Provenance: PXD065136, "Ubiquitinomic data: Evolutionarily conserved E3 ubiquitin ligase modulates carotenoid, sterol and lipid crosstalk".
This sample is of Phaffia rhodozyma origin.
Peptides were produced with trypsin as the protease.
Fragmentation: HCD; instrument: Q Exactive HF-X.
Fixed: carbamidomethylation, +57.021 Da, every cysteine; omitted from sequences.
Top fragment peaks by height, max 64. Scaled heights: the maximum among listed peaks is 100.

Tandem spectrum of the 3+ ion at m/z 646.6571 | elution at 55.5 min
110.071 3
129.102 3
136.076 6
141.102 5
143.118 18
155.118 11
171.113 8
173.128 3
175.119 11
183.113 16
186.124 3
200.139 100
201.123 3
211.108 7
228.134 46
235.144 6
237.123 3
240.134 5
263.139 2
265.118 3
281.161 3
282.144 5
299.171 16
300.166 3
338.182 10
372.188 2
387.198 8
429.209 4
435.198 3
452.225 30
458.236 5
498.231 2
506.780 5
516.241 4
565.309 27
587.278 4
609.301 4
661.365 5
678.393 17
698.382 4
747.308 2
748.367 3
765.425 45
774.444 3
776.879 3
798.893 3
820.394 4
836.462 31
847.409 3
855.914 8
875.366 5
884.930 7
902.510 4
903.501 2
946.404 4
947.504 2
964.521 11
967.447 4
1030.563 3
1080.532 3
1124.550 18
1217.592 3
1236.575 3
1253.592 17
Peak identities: 175.12: y1 | 338.18: y2 | 452.23: y3 | 565.31: y4 | 678.39: y5 | 765.43: y6 | 836.46: y7 | 964.52: y8 | 1124.55: y9 | 1253.59: y10 | 748.37: y11^2 | 776.88: y12^2 | 820.39: y13^2 | 855.91: y14^2 | 228.13: b2 | 299.17: b3 | 435.20: y3-NH3 | 661.37: y5-NH3 | 1236.58: y10-NH3 | 211.11: b2-NH3 | 281.16: b3-H2O | 282.14: b3-NH3 | 200.14: a2 | 173.13: internal-SL-CO | 183.11: internal-SL-H2O | 201.12: internal-SL | 300.17: internal-GK[GG] | 372.19: internal-K[GG]E | 387.20: internal-SGK[GG] | 429.21: internal-GK[GG]E | 458.24: internal-ASGK[GG] | 516.24: internal-SGK[GG]E | 136.08: imm. Y
Best hit: NLASGK[GG]ECQASLINYR
Conf.: very strong
Modified residues: a diglycine remnant of ubiquitin on K6
Calculated monoisotopic mass: 1936.9425 Da
Intensity explained: 78%
Backbone bonds with an ion: 14 of 15
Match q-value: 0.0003
Taxon: Phaffia rhodozyma
Residues the ladder does not order: N1-L2